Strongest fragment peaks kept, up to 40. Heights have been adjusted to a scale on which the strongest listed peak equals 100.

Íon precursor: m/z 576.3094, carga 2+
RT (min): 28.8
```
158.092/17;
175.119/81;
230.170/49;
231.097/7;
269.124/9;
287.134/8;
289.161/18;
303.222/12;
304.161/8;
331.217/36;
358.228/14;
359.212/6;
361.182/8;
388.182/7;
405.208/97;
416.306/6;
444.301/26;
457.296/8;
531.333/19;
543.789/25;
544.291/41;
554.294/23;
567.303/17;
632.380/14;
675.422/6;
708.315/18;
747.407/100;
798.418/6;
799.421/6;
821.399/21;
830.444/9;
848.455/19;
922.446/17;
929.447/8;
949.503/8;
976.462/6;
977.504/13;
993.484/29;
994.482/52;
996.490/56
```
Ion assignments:
mz,ion
158.092,y1-NH3
175.119,y1
230.170,whole tag
231.097,TE internal
287.134,y2-NH3
303.222,a1
304.161,y2
331.217,b1
388.182,y3-NH3
405.208,y3
416.306,a2
444.301,b2
531.333,b3
567.303,p-H2O++
632.380,b4
708.315,y6
747.407,b5
821.399,y7
830.444,b6-H2O
848.455,b6
949.503,a7
977.504,b7
Likeliest peptide: [TMT6plex]-TISTDTER (prob. 99%)
Formula: C44[13C]4H83N12[15N]O19
Precursor error: +0.8 ppm
Share of listed intensity explained: 63%
Cleavages seen: 7 of 7
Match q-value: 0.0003
Taxon: Drosophila melanogaster
Order not shown by the fragments: none

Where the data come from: Organism: Drosophila melanogaster. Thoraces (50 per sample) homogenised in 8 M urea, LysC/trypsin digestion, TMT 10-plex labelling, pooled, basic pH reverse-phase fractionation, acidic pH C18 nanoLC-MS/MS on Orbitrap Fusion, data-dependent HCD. Conditions of this sample: run type: fraction series; strain: w1118; material: thorax (skeletal muscle), male; mixed conditions: age 1 week and 8 weeks; fraction: 4. The enzyme used for digestion was trypsin. The peptide ions were fragmented by HCD; the mass spectrometer was Orbitrap Fusion.